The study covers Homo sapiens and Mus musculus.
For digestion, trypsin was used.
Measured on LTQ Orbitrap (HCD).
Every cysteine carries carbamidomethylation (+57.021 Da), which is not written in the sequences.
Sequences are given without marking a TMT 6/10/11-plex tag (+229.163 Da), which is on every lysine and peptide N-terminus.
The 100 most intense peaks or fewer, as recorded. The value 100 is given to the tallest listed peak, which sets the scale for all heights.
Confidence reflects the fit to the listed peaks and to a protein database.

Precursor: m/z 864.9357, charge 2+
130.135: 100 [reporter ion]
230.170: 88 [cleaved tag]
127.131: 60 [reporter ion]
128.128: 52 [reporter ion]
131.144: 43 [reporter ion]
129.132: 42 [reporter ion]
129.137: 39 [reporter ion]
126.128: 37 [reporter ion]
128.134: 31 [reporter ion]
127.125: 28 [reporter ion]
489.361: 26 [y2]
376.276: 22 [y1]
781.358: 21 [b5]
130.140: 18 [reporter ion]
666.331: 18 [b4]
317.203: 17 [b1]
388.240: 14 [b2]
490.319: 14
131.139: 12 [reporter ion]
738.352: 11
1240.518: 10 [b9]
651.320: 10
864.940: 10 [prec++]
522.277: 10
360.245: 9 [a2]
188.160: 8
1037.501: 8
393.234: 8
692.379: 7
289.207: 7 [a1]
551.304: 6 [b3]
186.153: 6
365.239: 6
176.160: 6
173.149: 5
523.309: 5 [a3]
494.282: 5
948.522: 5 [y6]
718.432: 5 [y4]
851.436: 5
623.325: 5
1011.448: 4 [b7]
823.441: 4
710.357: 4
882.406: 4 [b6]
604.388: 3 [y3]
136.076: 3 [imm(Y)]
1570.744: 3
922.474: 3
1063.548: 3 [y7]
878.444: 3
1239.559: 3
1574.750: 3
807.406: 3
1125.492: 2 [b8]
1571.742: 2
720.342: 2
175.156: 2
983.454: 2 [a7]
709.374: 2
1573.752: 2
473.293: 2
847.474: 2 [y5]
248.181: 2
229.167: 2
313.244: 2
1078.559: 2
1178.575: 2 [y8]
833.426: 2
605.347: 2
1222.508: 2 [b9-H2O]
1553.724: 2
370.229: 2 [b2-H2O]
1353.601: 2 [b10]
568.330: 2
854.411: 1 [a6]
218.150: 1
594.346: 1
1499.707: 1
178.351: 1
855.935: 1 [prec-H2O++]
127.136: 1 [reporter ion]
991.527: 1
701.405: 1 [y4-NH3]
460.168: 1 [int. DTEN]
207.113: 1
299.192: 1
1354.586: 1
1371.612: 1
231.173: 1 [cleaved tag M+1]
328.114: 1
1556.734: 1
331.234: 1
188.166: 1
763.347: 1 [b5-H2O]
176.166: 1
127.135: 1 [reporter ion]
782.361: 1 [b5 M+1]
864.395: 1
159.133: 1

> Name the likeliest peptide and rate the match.
SAYDDTENDLK, almost certain

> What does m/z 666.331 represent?
The annotation at m/z 666.331 is b4, which stands for the first 4 residues (SAYD), charge 1+.

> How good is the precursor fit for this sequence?
The m/z calculates to 864.9383, so the error is -3.0 ppm.

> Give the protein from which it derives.
Transport and Golgi organization protein 1 homolog (MIA3, Q5JRA6, Homo sapiens), residues 519 to 529.